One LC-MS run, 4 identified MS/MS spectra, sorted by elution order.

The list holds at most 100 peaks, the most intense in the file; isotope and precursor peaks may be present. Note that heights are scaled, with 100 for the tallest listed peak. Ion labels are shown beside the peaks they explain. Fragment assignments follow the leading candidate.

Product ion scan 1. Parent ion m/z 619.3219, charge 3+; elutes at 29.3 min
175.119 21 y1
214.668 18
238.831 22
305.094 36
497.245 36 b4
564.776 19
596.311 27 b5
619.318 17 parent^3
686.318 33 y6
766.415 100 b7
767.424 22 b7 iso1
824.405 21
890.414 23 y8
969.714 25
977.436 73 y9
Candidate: RQPDVIGISGFSADTHR - strong, 90%
Elemental formula: C79H126N26O26
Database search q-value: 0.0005
Protein's organism: Sordaria macrospora

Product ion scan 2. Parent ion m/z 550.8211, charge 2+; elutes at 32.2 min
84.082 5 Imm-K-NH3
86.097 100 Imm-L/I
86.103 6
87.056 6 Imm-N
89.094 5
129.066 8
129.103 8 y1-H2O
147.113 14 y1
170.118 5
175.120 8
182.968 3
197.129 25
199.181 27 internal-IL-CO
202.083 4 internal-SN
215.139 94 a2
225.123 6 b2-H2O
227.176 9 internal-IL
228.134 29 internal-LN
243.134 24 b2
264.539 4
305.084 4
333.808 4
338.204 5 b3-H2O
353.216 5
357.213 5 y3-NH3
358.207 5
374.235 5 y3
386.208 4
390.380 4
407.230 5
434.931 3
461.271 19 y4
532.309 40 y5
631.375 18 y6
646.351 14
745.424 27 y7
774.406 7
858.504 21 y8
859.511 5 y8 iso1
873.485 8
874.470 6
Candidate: EILNVASNIK - very strong, 99%
Elemental formula: C48H85N13O16
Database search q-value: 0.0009
Protein's organism: Sordaria macrospora

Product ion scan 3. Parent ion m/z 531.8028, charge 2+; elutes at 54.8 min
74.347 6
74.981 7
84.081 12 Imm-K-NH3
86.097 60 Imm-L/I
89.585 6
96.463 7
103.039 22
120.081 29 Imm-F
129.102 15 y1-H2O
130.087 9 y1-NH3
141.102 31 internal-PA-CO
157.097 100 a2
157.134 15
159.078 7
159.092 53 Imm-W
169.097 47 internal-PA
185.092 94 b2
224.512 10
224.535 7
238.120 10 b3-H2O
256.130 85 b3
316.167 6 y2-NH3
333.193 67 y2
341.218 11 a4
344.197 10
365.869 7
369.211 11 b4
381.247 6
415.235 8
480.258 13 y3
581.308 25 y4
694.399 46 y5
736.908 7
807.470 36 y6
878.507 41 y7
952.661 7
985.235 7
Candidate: SPAIITFWK - very strong, 99%
Elemental formula: C53H79N11O12
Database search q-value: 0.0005
Protein's organism: Sordaria macrospora

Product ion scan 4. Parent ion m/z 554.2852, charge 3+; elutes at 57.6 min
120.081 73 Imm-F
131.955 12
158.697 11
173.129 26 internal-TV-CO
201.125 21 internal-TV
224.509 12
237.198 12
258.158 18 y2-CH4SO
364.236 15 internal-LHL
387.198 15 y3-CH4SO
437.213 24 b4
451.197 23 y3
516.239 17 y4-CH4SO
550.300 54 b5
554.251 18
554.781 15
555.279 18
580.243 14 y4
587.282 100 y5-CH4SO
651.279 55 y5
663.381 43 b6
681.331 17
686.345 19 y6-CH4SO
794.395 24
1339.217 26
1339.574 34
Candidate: ADLHLLFTVAEEM[Oxidation]R - strong, 90%
Elemental formula: C73H117N19O23S
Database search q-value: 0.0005
Protein's organism: Sordaria macrospora

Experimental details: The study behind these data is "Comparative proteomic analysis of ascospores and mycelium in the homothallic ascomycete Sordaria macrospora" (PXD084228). The sample is from Sordaria macrospora. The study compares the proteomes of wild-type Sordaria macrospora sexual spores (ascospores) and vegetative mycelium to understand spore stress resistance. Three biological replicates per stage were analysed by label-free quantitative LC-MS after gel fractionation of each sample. Proteins were cut into peptides with trypsin. Fragmentation: HCD; instrument: Q Exactive HF.